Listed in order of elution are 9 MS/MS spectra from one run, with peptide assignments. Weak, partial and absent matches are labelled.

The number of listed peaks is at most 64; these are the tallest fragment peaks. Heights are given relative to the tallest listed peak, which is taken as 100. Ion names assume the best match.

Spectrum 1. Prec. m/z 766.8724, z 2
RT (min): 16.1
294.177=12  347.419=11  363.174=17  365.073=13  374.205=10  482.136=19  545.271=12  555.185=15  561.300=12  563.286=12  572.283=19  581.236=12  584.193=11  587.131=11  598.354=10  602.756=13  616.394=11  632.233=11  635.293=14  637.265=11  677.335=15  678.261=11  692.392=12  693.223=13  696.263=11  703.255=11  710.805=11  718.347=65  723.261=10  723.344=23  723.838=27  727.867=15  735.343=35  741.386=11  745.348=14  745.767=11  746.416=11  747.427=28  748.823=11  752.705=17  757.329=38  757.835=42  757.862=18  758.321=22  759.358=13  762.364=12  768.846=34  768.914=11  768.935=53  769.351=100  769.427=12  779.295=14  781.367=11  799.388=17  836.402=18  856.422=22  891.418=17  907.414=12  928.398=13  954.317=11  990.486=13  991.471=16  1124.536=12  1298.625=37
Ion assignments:
| m/z | ion |
|---|---|
| 718.35 | y14++ |
| 1298.63 | y13 |
| 856.42 | y8 |
| 757.86 | precursor-H2O++ |
| 799.39 | y7 |
| 363.17 | b3 |
| 677.34 | b7 |
| 294.18 | y2 |
| 781.37 | y7-H2O |
Match: PHQGSGLGPGTYSFK - moderate, 75%

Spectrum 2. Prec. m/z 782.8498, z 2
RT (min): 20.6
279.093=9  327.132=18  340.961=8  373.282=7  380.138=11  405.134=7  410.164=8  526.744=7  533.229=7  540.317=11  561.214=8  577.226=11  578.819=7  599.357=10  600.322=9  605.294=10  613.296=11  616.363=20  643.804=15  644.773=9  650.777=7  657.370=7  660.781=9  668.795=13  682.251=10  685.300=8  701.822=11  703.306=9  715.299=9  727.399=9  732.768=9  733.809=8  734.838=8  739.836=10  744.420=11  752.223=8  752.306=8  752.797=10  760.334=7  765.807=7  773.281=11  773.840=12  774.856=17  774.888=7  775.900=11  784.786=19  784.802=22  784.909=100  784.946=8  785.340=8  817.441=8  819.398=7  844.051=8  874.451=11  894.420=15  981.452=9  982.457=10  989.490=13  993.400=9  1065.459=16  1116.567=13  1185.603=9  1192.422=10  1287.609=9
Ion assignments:
| m/z | ion |
|---|---|
| 616.36 | y5 |
| 643.80 | y11++ |
| 1116.57 | y9 |
| 773.84 | precursor-H2O++ |
| 380.14 | b3 |
| 744.42 | y6 |
| 577.23 | b5 |
| 1192.42 | b10 |
| 279.09 | b2 |
| 727.40 | y6-NH3 |
| 373.28 | y3 |
Match: YDTS[Dehydrated]QDEQNELLK - very low, 25%; YDTSQD[Dehydrated]EQNELLK - very low, 25%; YDTSQDE[Dehydrated]QNELLK - very low, 20%; YDT[Dehydrated]SQDEQNELLK - very low, 10%
These differ only in where the modification sits.

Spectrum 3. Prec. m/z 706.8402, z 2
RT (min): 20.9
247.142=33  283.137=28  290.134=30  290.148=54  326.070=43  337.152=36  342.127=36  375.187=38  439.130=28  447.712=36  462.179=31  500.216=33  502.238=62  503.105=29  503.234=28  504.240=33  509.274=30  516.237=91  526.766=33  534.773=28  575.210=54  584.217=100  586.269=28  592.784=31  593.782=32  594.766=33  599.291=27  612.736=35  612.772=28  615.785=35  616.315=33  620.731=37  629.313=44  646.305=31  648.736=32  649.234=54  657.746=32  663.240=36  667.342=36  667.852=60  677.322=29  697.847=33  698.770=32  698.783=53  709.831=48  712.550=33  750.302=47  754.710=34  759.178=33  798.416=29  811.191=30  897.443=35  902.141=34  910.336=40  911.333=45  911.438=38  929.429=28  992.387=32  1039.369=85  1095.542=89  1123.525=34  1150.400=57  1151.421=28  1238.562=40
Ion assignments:
| m/z | ion |
|---|---|
| 516.24 | y4 |
| 502.24 | b4 |
| 290.15 | y2 |
| 629.31 | y5 |
| 1238.56 | b11 |
| 911.44 | y8 |
| 447.71 | y8-NH3++ |
| 897.44 | b8 |
| 1123.53 | b10 |
| 697.85 | precursor-H2O++ |
| 599.29 | b5 |
Match: Q[Ammonia-loss]AYRPQGLPEDR - moderate, 65%

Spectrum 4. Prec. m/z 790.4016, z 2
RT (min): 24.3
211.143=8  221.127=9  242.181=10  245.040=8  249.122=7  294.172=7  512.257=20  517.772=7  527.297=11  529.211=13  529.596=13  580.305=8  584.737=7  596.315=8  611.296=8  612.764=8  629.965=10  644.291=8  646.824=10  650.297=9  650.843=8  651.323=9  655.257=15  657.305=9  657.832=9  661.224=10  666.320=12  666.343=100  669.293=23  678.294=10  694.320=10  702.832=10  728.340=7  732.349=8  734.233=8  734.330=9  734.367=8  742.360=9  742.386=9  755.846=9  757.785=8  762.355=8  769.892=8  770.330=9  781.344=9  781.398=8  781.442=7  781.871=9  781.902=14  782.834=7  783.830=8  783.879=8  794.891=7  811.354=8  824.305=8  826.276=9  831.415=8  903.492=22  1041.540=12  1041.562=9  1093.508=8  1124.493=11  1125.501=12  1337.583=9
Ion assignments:
| m/z | ion |
|---|---|
| 666.34 | y12++ |
| 903.49 | y8 |
| 781.90 | precursor-H2O++ isotope |
| 221.13 | a2 |
| 657.83 | y12-NH3++ |
| 734.33 | b7 |
| 781.40 | precursor-H2O++ |
| 1093.51 | b10 |
| 249.12 | b2 |
Match: TFPGHHGPVYALQR - low, 45%

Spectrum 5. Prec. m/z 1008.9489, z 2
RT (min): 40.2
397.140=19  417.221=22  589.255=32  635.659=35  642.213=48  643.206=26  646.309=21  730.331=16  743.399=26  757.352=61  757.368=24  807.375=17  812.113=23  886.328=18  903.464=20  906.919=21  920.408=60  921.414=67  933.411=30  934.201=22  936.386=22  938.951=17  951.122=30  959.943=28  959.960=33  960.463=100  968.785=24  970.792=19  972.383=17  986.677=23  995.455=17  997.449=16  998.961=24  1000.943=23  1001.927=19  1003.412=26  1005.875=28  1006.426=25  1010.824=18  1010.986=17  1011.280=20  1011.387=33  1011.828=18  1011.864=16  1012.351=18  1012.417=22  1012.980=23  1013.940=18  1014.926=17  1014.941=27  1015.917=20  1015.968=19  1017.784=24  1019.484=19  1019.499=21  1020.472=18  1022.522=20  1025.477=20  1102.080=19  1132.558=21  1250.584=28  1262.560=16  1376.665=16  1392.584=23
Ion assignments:
| m/z | ion |
|---|---|
| 921.41 | y8 isotope |
| 757.35 | y7 |
| 920.41 | y8 |
| 959.96 | precursor-H3PO4++ |
| 589.26 | y5 |
| 936.39 | y16-NH3++ |
| 417.22 | y3 |
| 1132.56 | y10 |
| 397.14 | b3 |
| 1019.48 | y9 |
| 1376.67 | y12 |
Match: KTS[Phospho]EDIMLVYPAGDQNR - low, 60%; KT[Phospho]SEDIMLVYPAGDQNR - very low, 15%
These differ only in where the modification sits.

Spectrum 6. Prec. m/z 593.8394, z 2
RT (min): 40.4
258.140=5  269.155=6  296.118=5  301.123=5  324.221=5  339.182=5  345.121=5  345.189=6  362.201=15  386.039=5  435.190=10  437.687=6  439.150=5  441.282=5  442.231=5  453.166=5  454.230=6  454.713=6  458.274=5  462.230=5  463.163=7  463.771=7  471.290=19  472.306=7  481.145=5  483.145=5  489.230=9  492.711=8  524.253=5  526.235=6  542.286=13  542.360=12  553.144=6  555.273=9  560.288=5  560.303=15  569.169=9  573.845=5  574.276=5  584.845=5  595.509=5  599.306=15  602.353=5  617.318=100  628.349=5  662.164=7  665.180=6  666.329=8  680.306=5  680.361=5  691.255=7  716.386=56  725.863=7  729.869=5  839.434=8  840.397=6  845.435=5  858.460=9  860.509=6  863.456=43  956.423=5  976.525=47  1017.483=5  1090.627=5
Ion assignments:
| m/z | ion |
|---|---|
| 617.32 | y7 |
| 716.39 | y8 |
| 976.53 | y10 |
| 863.46 | y9 |
| 471.29 | b4 |
| 599.31 | y7-H2O |
| 362.20 | y4 |
| 560.30 | y6 |
| 542.29 | y6-H2O |
| 845.44 | y9-H2O |
| 324.22 | b3 |
Match: PLLFVGPTGTGK - high, 90%

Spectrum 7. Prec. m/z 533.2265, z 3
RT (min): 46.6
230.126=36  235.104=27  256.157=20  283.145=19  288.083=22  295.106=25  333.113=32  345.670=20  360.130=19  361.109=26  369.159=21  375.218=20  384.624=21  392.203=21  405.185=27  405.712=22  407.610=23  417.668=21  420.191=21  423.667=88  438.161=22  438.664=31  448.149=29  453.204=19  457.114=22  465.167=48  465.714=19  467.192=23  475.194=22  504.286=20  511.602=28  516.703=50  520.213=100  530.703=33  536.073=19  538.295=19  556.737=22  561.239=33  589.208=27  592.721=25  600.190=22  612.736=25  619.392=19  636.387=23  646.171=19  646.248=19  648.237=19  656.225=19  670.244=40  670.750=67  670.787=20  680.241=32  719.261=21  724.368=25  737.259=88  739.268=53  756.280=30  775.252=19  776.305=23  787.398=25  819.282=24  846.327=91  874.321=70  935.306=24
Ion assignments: -
Match: unidentified

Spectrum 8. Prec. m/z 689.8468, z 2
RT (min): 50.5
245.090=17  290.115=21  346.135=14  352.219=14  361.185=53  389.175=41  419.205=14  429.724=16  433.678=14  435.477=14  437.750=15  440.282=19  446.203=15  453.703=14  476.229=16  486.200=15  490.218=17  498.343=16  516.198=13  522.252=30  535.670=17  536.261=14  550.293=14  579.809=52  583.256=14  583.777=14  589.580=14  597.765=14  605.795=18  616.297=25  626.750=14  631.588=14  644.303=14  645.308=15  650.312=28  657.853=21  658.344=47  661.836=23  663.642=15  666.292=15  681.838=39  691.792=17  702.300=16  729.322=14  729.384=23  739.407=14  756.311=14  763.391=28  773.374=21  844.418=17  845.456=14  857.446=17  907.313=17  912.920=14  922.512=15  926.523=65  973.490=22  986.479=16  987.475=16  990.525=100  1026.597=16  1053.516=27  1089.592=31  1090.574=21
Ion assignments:
| m/z | ion |
|---|---|
| 990.53 | y9 |
| 926.52 | y9-CH4SO |
| 361.19 | a4 |
| 579.81 | y11++ |
| 389.18 | b4 |
| 1089.59 | y10 |
| 522.25 | y4 |
| 650.31 | y5 |
| 763.39 | y6 |
| 616.30 | b7 |
| 729.38 | b8 |
| 973.49 | y9-NH3 |
| 290.12 | b3 |
| 657.85 | precursor-CH4SO++ |
| 857.45 | b9 |
| 987.48 | b10 isotope |
| 986.48 | b10 |
| 446.20 | b5 |
Match: GYS[Dehydrated]VGGLLQEVM[Oxidation]K - high, 90%

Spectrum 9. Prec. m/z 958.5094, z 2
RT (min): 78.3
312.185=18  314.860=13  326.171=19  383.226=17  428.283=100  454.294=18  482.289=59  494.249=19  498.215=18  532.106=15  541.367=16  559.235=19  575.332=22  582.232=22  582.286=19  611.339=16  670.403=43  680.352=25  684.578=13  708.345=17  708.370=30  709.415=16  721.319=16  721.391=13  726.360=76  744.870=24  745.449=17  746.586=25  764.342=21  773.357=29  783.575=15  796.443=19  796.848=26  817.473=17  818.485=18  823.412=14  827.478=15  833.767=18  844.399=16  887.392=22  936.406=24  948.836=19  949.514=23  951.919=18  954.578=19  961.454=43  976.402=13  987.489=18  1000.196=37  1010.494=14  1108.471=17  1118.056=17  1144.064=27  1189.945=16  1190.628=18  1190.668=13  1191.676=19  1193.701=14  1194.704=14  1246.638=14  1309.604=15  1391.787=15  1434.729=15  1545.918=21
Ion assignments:
| m/z | ion |
|---|---|
| 428.28 | y4 |
| 726.36 | b7 |
| 482.29 | b5 |
| 670.40 | y6 |
| 949.51 | precursor-H2O++ |
| 1191.68 | y10 isotope |
| 312.19 | b3 |
| 708.35 | b7-H2O |
| 817.47 | y7 |
| 383.23 | b4 |
| 611.34 | b6 |
| 541.37 | y5 |
| 1434.73 | y12 |
| 1246.64 | b11 |
| 823.41 | b8 |
| 1190.67 | y10 |
Match: PLTAVEDPYLFELPALK - very high, 99%

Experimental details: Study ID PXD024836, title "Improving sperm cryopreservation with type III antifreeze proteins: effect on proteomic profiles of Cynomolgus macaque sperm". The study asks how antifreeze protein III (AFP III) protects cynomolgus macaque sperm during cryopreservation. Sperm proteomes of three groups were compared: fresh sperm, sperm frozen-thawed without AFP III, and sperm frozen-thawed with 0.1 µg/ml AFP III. Conditions of this sample: organism: Macaca fascicularis; material: sperm. The sample was digested using trypsin. Mass spectrometer used: timsTOF Pro.